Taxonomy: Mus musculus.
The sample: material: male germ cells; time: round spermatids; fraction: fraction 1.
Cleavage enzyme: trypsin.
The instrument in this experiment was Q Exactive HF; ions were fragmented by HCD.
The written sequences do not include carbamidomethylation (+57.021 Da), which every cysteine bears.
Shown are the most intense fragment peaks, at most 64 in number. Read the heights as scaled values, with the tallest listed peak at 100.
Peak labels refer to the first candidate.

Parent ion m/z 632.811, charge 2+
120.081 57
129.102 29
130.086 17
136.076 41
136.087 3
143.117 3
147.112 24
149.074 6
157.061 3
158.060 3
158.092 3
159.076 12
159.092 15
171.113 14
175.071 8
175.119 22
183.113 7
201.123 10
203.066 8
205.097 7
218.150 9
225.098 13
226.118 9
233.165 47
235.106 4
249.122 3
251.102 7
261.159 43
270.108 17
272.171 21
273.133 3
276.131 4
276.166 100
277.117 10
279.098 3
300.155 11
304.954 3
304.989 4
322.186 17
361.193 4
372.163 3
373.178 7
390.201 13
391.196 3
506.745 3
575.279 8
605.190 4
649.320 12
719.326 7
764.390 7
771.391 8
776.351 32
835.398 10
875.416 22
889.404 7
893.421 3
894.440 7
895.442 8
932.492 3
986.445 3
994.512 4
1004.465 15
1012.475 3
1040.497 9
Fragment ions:
- y1 +R, 175.119
- y2 +T, 276.166
- y3 +N[Deamidated], 391.196
- y5 +PS, 575.279
- y7 +GS, 719.326
- y8 +G, 776.351
- y9 +V, 875.416
- y10 +E, 1004.465
- b2 +LF, 261.159
- b3 +E, 390.201
- y1-NH3, 158.092
- y3-H2O, 373.178
- y10-H2O, 986.445
- a2, 233.165
- internal-SN[Deamidated]-CO, 175.071
- internal-SN[Deamidated], 203.066
- internal-FE-CO, 249.122
- internal-FE, 277.117
- immonium F, 120.081
Peptide: LFEVGGSPSN[Deamidated]TR
Match probability: 0.99
Modified residues: deamidation on N10 | Chemical formula: C54H85N15O20 | Calculated monoisotopic mass: 1263.6095 Da | Matched intensity: 50% | Cleavages seen: 8 of 11 | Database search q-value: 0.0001 | From protein: Serine/threonine-protein phosphatase 2B catalytic subunit gamma isoform (Ppp3cc, P48455) | Residues: 97-108